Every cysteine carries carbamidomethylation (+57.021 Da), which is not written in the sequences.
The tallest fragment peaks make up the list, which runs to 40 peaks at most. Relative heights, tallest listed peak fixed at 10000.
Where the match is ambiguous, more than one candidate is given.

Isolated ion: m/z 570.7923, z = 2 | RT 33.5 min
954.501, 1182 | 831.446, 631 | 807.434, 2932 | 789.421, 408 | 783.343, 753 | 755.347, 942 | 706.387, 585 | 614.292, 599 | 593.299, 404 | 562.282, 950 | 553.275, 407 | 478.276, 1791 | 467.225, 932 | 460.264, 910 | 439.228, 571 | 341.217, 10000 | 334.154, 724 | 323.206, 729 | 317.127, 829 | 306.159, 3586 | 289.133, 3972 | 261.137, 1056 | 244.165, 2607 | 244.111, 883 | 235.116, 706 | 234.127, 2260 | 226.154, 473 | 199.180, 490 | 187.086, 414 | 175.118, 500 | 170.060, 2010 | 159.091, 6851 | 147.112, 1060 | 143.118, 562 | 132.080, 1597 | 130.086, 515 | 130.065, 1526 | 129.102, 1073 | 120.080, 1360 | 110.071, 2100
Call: WFTLDHPPK
Match probability: 0.99
Other candidates: -
Elemental formula: C56H77N13O13
Monoisotopic mass: 1139.5764 Da
Protein match: NADH-cytochrome b5 reductase 1 (CYB5R1, Q9UHQ9)
Observed mass: 1139.570 Da
What each peak is:
| m/z | ion |
|---|---|
| 147.112 | y1 +K |
| 244.165 | y2 +P |
| 341.217 | y3 +P |
| 478.276 | y4 +H |
| 593.299 | y5 +D |
| 706.387 | y6 +L |
| 807.434 | y7 +T |
| 954.501 | y8 +F |
| 334.154 | b2 +WF |
| 129.102 | y1-H2O |
| 130.086 | y1-NH3 |
| 226.154 | y2-H2O |
| 323.206 | y3-H2O |
| 460.264 | y4-H2O |
| 789.421 | y7-H2O |
| 306.159 | a2 |
| 562.282 | prec-NH3^2 |
| 235.116 | HP internal |
| 467.225 | TLDH internal |
| 110.071 | immonium H |
| 120.080 | immonium F |
| 159.091 | immonium W |

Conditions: Biological source: Homo sapiens. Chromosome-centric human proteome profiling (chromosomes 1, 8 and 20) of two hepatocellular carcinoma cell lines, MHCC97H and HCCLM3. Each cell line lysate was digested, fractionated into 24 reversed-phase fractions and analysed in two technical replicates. Conditions of this sample: run type: fraction series; strain: HCCLM3; material: cells; health: hepatocellular carcinoma; method: Q Exactive, data-dependent LC-MS/MS. Method used for fragmentation: HCD.